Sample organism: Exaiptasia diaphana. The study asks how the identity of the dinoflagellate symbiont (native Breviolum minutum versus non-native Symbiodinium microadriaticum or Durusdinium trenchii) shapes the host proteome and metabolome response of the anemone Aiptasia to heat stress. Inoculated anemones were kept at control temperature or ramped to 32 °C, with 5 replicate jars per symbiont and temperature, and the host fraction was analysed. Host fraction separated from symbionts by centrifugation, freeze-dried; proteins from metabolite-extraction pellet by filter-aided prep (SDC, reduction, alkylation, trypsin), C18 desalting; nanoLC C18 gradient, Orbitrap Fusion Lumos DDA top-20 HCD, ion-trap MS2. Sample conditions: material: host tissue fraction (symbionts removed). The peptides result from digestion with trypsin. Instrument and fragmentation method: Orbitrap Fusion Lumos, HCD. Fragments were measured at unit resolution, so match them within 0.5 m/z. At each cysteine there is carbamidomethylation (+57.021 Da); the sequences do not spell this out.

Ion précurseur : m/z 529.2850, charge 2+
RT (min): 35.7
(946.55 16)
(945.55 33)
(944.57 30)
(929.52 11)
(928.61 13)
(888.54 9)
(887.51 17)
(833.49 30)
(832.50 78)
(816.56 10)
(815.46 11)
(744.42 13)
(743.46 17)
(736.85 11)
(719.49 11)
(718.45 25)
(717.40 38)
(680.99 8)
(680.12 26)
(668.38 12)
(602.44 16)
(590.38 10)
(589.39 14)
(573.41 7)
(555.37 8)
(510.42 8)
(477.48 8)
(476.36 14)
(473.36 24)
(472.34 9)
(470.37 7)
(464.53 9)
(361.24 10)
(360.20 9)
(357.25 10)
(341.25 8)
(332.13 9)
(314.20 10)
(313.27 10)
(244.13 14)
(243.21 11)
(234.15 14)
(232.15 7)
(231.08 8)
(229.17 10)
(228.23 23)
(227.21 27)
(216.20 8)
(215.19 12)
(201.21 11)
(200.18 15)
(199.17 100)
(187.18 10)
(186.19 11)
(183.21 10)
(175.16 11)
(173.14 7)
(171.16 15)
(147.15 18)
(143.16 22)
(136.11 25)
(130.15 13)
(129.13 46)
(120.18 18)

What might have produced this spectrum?
LGGLDELQGR
ID confidence: almost certain
Also possible: none in contention

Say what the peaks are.
a2 = 143.16 | b2 = 171.16 | y1 = 175.16 | y2-NH3 = 215.19 | b3 = 228.23 | a4 = 313.27 | b4 = 341.25 | y3 = 360.20 | y4 = 473.36 | y5 = 602.44 | y6 = 717.40 | y8 = 887.51 | y8 iso1 = 888.54 | y9 = 944.57

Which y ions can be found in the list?
y1, y3, y4, y5, y6, y8 and y9.

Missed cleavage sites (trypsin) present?
The peptide contains none.